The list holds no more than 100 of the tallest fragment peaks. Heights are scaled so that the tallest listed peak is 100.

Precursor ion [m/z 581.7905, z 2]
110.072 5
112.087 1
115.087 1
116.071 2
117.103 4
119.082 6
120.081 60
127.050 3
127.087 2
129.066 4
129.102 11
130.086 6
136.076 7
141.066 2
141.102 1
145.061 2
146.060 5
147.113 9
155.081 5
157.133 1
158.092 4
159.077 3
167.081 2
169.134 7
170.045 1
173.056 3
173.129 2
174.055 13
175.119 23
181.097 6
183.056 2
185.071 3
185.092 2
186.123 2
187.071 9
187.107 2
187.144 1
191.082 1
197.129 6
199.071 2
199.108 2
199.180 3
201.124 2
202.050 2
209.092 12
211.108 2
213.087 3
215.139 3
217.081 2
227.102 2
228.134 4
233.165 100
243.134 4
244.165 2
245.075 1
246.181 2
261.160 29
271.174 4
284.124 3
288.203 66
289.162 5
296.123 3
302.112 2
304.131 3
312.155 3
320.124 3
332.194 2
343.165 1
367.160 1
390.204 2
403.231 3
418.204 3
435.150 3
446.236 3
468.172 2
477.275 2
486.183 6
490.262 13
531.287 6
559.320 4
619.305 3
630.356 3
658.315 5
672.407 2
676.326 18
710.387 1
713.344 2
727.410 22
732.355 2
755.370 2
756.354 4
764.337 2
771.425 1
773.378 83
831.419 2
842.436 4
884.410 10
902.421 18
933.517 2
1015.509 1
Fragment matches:
- 175.119: y1
- 288.203: y2
- 403.231: y3
- 490.262: y4
- 619.305: y5
- 676.326: y6
- 773.378: y7
- 902.421: y8
- 1015.509: y9
- 261.160: b2
- 390.204: b3
- 158.092: y1-NH3
- 271.174: y2-NH3
- 658.315: y6-H2O
- 755.370: y7-H2O
- 756.354: y7-NH3
- 884.410: y8-H2O
- 233.165: a2
- 127.087: int(PG-CO)
- 155.081: int(PG)
- 159.077: int(GE-CO)
- 187.071: int(GE)
- 199.071: int(ES-H2O)
- 199.108: int(EP-CO)
- 209.092: int(EP-H2O)
- 215.139: int(IE-CO)
- 217.081: int(ES)
- 227.102: int(EP)
- 243.134: int(IE)
- 284.124: int(EPG)
- 486.183: int(PGESD)
- 112.087: imm(R-NH3)
- 120.081: imm(F)
Likeliest peptide: FIEPGESDLR (firm, 99%)
PTMs: none | Theoretical neutral mass: 1161.5666 Da | Precursor error: -0.1 ppm | Backbone bonds with an ion: 9 of 9 | Neutral mass: 1161.566 Da

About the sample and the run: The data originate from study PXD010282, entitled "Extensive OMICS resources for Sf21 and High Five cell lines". Species listed for the study: Spodoptera frugiperda and Trichoplusia ni. Protease for the digest: trypsin. Processing: isotope clusters collapsed and converted to charge 1; other peaks left as measured.